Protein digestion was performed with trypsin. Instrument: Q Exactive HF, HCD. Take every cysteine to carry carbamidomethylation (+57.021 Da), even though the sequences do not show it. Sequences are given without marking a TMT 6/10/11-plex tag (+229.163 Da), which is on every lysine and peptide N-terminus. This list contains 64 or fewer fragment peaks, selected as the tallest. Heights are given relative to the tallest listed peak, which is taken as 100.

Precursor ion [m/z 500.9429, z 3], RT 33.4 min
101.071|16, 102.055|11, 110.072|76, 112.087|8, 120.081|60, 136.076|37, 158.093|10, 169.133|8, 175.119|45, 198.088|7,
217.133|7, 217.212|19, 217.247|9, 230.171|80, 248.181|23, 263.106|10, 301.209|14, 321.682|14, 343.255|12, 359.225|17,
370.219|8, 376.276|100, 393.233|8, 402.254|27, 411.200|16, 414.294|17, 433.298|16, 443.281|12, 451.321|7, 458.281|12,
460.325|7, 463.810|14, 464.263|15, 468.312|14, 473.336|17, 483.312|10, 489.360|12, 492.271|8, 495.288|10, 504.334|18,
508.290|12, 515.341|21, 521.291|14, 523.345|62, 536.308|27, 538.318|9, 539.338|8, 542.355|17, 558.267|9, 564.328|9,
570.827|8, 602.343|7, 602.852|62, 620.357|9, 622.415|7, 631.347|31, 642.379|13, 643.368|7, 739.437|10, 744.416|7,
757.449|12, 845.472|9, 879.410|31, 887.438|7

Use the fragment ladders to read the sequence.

At charge 3+, a precursor m/z of 500.9429 gives a neutral mass of 1499.807 Da.

y series, C-terminal residue first, counted from water plus a proton (19.018):
y1 376.276: +357.258 = K(+229.16)
y2 523.345: +147.069 = F
y3 622.415: +99.070 = V
From the last y ion to the intact peptide (MH+): 878.40 = a gap of unknown composition

Beginning at a proton (1.007), read the b ions from the N-terminus:
b1 393.233: +392.226 = Y with the terminal +229.16
b2 464.263: +71.030 = A
b3 521.291: +57.028 = G
b ion 879.410: +358.119 = a gap of unknown composition
Taking water and the last b ion from MH+ leaves 603.39 = a gap of unknown composition

Sequence with mass gaps: YAG[358.119 Da]VFK.

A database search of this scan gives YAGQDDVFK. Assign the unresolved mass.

QDD weighs 358.112, for the gap of 358.119.
Whole peptide: calculated 1499.803 Da, measured 1499.807.

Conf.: 0.99
Marked peaks: 101.071: imm(Q); 120.081: imm(F); 136.076: imm(Y); 230.171: intact tag; 376.276: y1; 393.233: b1; 464.263: b2; 521.291: b3; 523.345: y2; 622.415: y3; 631.347: b4-18; 879.410: b6